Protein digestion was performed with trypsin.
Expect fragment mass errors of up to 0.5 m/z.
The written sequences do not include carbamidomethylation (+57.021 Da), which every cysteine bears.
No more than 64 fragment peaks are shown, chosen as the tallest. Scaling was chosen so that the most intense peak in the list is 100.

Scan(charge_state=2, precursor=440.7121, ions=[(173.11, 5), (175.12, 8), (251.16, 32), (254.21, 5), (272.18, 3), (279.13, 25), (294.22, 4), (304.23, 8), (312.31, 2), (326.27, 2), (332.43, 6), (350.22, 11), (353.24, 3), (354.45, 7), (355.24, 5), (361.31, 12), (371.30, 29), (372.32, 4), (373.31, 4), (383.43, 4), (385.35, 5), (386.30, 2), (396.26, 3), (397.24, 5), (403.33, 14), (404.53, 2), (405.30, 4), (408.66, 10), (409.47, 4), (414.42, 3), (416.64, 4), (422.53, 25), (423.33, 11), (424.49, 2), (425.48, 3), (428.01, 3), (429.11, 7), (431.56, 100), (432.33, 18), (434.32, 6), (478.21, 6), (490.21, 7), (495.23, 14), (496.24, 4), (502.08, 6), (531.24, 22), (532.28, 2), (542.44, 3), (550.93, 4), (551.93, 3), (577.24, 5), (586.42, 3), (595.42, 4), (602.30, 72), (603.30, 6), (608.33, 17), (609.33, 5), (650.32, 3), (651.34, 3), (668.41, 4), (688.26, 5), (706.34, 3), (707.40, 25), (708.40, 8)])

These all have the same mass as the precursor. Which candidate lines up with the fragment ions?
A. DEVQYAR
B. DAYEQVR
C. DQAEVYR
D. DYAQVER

Pick D, DYAQVER.

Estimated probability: 99%
Assigned peaks: p-18^2 at 431.56, y5 at 602.30, a2 at 251.16, b2 at 279.13, y4 at 531.24, y3 at 403.33, b3 at 350.22, y2 at 304.23, y1 at 175.12, y5 iso1 at 603.30, b4 at 478.21, b5 at 577.24, b6-18 at 688.26, b6 at 706.34, y4 iso1 at 532.28